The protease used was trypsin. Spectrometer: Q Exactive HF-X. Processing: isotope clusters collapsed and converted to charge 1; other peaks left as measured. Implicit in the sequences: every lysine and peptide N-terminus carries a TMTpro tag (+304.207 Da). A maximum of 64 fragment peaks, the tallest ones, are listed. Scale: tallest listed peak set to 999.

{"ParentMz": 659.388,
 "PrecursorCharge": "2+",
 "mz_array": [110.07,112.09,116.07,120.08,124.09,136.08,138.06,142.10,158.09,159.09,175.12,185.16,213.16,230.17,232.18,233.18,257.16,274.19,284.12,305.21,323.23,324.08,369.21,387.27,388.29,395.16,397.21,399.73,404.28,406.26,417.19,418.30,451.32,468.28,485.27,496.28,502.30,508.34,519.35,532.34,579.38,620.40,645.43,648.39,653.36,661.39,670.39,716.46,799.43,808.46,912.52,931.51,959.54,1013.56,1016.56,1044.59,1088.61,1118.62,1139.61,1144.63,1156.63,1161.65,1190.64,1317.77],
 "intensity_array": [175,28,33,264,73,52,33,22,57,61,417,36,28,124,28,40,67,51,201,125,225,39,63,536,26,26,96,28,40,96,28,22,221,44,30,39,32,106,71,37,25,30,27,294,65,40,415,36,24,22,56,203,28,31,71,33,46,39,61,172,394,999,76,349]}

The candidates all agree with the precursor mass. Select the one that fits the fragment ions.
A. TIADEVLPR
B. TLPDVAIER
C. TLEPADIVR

C

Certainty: 99%
Assignments: 175.12: y1; 274.19: y2; 387.27: y3; 502.30: y4; 670.39: y6; 799.43: y7; 912.52: y8; 406.26: b1; 519.35: b2; 648.39: b3; 931.51: b6; 1044.59: b7; 158.09: y1-NH3; 257.16: y2-NH3; 485.27: y4-NH3; 653.36: y6-NH3; 620.40: a3; 1317.77: p; 284.12: internal-PAD; 397.21: internal-PADI; 496.28: internal-PADIV; 112.09: immonium R-NH3; 305.21: cleaved tag